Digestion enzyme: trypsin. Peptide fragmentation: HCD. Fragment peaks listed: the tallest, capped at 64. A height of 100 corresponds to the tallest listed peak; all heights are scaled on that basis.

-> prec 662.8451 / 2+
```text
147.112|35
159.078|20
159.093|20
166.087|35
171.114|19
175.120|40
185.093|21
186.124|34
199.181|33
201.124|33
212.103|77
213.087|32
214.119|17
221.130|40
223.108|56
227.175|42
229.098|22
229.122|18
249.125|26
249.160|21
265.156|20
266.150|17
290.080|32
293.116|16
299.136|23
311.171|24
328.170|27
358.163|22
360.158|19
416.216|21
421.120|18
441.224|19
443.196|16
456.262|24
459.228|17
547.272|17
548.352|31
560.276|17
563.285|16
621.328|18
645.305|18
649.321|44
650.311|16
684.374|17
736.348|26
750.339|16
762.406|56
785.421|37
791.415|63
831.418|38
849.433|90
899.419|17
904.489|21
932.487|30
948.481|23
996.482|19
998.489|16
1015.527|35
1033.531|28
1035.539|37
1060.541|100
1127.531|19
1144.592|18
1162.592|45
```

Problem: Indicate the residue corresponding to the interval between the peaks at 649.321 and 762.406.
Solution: They sit 113.085 apart, and that matches leucine or isoleucine (L/I) (residue mass 113.084).

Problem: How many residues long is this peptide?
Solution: It contains 11 residues.

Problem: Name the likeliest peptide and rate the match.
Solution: KYEEVISPNVF (confidence 99%)

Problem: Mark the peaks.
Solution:
166.087  y1
265.156  y2
563.285  y5
904.489  y8
1033.531  y9
649.321  b5
762.406  b6
849.433  b7
1060.541  b9
459.228  y4-NH3
1015.527  y9-H2O
831.418  b7-H2O
416.216  b7-H2O 2+
621.328  a5
299.136  int(SPN)
311.171  int(PNV)
358.163  int(EEV)

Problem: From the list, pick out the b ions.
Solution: b5, b6, b7 and b9.

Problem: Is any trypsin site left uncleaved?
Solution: 1; cleavage was missed after K1.

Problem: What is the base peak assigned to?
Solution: That's b9 at m/z 1060.541, in other words the first 9 residues (KYEEVISPN), charge 1+.